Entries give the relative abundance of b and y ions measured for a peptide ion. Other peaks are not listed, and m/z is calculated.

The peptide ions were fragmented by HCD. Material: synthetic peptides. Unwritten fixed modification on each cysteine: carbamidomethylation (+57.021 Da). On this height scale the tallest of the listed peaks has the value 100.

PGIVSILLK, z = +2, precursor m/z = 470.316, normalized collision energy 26
147.113 32 y1
155.081 67 b2
260.197 22 y2
268.166 50 b3
367.234 22 b4
373.281 10 y3
454.266 6 b5
486.365 6 y4
567.350 9 b6
573.397 43 y5
672.465 81 y6
680.434 18 b7
785.549 39 y7
793.518 5 b8
842.571 100 y8

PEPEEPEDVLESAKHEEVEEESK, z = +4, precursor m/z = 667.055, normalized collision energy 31
147.113 16 y1
227.103 68 b2
234.145 16 y2
363.187 5 y3
453.198 5 b4
492.230 11 y4
548.597 7 y14+++
558.246 14 y9++
582.241 7 b5
621.273 9 y5
622.294 11 y10++
657.812 20 y11++
695.327 100 y18+++
701.328 32 y12++
720.341 9 y6
765.850 50 y13++
822.392 36 y14++
871.926 14 y15++
929.439 20 y16++
993.961 9 y17++
1022.431 7 b9
1042.487 46 y18++
1115.485 13 y9

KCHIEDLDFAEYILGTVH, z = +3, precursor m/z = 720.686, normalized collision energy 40
156.077 100 y1
255.145 18 y2
289.133 2 b2
334.663 2 b5++
356.193 5 y3
392.176 10 b6++
413.214 21 y4
426.192 6 b3
448.718 4 b7++
506.232 17 b8++
526.298 20 y5
539.276 6 b4
579.766 7 b9++
615.285 4 b10++
639.382 7 y6
668.318 4 b5
679.806 3 b11++
783.345 9 b6
802.446 4 y7
896.429 5 b7
1002.525 1 y9
1011.456 16 b8
1158.525 2 b9
1229.562 2 b10
1358.604 2 b11

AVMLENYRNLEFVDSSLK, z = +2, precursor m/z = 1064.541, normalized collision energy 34
147.113 95 y1
171.113 62 b2
260.197 72 y2
302.153 69 b3
347.229 51 y3
415.237 19 b4
434.261 100 y4
549.288 55 y5
648.356 26 y6
667.332 19 b11++
795.425 22 y7
979.488 20 y16++
1091.530 20 b9
1204.614 25 b10
1333.657 30 b11
1694.821 28 b14

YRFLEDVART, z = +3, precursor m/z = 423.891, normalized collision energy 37
120.066 1 y1
223.640 1 y4++
234.124 1 b3++
276.167 10 y2
320.172 71 b2
347.204 100 y3
446.272 53 y4
467.240 56 b3
553.801 2 y9++
561.299 61 y5
580.324 34 b4
690.342 13 y6
709.367 15 b5
824.394 31 b6

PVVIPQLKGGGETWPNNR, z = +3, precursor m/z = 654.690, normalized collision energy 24
175.119 1 y1
197.128 25 b2
250.632 1 y4++
296.197 35 b3
343.672 1 y5++
394.196 1 y6++
403.205 1 y3
409.281 17 b4
438.289 1 b8++
466.800 1 b9++
495.311 1 b10++
500.258 12 y4
506.334 1 b5
544.249 1 y10++
588.343 1 b12++
608.297 2 y11++
634.392 1 b6
638.867 1 b13++
664.839 3 y12++
686.337 3 y5
728.868 1 y13++
731.906 1 b14++
747.476 2 b7
777.395 100 y14++
787.385 3 y6
833.937 20 y15++
883.471 46 y16++
916.427 1 y7
933.005 7 y17++
973.449 1 y8
1030.470 1 y9
1087.492 6 y10
1175.678 1 b12
1215.587 1 y11
1276.726 1 b13
1328.671 1 y12

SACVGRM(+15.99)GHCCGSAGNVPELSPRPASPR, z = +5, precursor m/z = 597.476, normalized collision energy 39
159.076 7 b2
175.119 10 y1
272.172 2 y2
319.107 8 b3
359.204 1 y3
390.727 5 y7++
402.891 10 y11+++
418.175 1 b4
418.181 1 b8++
430.241 1 y4
434.243 8 y8++
475.197 1 b5
490.785 28 y9++
527.294 11 y5
555.307 23 y10++
566.726 2 b10++
603.833 100 y11++
646.741 1 b11++
675.252 3 b12++
718.768 5 b13++
754.286 2 b14++
782.797 4 b15++
835.355 2 b8
839.819 8 b16++
972.414 5 b9

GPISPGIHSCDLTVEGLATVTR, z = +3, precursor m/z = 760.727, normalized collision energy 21
175.119 1 y1
276.167 1 y2
355.198 4 b4
375.235 1 y3
473.272 1 y9++
476.283 4 y4
547.320 5 y5
617.798 1 b12++
660.404 2 y6
668.322 3 b13++
717.425 7 y7
717.856 2 b14++
717.867 2 y13++
761.383 100 y14++
782.377 4 b15++
810.888 2 b16++
846.468 7 y8
867.430 1 b17++
902.949 2 b18++
945.536 2 y9
963.491 14 y18++
1046.584 1 y10

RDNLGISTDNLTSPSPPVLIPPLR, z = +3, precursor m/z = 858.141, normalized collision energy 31
175.119 6 y1
241.658 2 y4++
385.256 3 y3
386.178 1 b3
452.803 5 y8++
482.309 88 y4
499.262 4 b4
501.329 100 y9++
543.762 3 b10++
556.284 4 b5
593.371 5 y11++
595.393 8 y5
600.304 16 b11++
636.887 3 y12++
650.828 4 b12++
669.368 24 b6
708.477 7 y6
756.400 7 b7
786.387 2 b15++
807.545 3 y7
857.448 3 b8
883.439 3 b17++
904.598 18 y8
932.974 1 b18++
972.474 12 b9
989.516 2 b19++
1001.651 23 y9
1086.517 18 b10
1088.683 7 y10
1185.735 39 y11
1199.601 10 b11
1272.767 11 y12
1300.649 9 b12
1373.815 9 y13
1387.681 18 b13
1571.766 12 b15

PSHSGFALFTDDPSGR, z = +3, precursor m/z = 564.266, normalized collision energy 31
175.119 2 y1
185.092 2 b2
208.616 6 y4++
232.140 1 y2
266.130 1 y5++
307.140 3 b6++
319.172 3 y3
322.151 2 b3
342.659 12 b7++
374.167 2 y7++
399.201 9 b8++
409.183 2 b4
416.225 100 y4
447.701 2 y8++
466.204 3 b5
472.735 1 b9++
523.259 1 b10++
531.252 26 y5
613.273 11 b6
646.279 33 y6
684.310 52 b7
685.323 16 y13++
730.328 1 b14++
747.327 52 y7
797.394 47 b8
894.395 26 y8
944.462 9 b9
1007.479 2 y9
1045.510 1 b10
1160.537 1 b11
1275.564 1 b12

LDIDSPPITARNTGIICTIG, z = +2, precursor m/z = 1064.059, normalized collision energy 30
229.118 78 b2
450.202 39 y4
457.229 27 b4
544.261 27 b5
676.370 27 y6
726.378 40 b14++
782.920 19 b15++
792.432 70 y15++
1007.517 16 y19++
1175.620 35 y11
1276.668 45 y12
1451.749 32 b14
1486.805 66 y14
1564.833 60 b15
1583.857 100 y15
1670.889 21 y16
1677.917 36 b16